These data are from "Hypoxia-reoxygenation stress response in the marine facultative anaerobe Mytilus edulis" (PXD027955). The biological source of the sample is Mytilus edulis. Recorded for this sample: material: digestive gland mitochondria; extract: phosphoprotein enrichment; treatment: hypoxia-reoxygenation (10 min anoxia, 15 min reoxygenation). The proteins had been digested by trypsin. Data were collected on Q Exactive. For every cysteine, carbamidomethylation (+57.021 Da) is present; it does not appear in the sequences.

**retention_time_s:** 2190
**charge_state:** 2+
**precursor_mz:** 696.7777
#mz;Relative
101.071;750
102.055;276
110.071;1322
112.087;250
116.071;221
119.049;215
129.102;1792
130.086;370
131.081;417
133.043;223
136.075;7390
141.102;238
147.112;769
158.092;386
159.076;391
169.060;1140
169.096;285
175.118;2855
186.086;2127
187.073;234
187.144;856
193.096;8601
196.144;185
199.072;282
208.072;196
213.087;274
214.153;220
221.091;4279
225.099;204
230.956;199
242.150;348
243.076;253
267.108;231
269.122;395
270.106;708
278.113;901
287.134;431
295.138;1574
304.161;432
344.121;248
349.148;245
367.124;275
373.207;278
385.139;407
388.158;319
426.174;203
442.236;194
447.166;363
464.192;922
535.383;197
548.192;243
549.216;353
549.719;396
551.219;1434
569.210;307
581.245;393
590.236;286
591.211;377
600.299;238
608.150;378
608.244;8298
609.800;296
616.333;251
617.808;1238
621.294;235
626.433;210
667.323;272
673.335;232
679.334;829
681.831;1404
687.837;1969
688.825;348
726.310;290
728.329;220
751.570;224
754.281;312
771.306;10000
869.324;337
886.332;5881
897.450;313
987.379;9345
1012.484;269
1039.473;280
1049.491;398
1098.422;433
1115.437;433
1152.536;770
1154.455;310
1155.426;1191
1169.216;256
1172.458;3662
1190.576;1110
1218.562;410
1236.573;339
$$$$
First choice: GYGQTDYGSCER
Confidence: 0.99
Alternative assignments: nothing close
Mods: only the fixed ones
Elemental formula: C56H81N17O23S
Monoisotopic mass: 1391.5412 Da
Matched intensity: 71%
Bond coverage: 10 of 11
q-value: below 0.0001
From protein: Uncharacterized protein (MEDL_5060, A0A8S3Q620)
Protein positions: 110-121
Taxon: Mytilus edulis
Residues whose order the peaks leave open: G1-Y2
Fragment matches:
imm. Q	101.071
imm. E	102.055
imm. R-NH3	112.087
imm. C(cam)	133.043
imm. Y	136.075
y1-NH3+	158.092
y1+	175.118
GQ internal	186.086
a2+	193.096
b2+	221.091
b3+	278.113
y2-NH3+	287.134
y2+	304.161
YGQ internal	349.148
b4-H2O+	388.158
y3-NH3+	447.166
y3+	464.192
y9-H2O++	549.216
y9-H2O++ 13C	549.719
y4+	551.219
y5-H2O+	590.236
y5-NH3+	591.211
y5+	608.244
y6-NH3+	754.281
y6+	771.306
y7+	886.332
y8+	987.379
y9+	1115.437
y10-H2O+	1154.455
y10-NH3+	1155.426
y10+	1172.458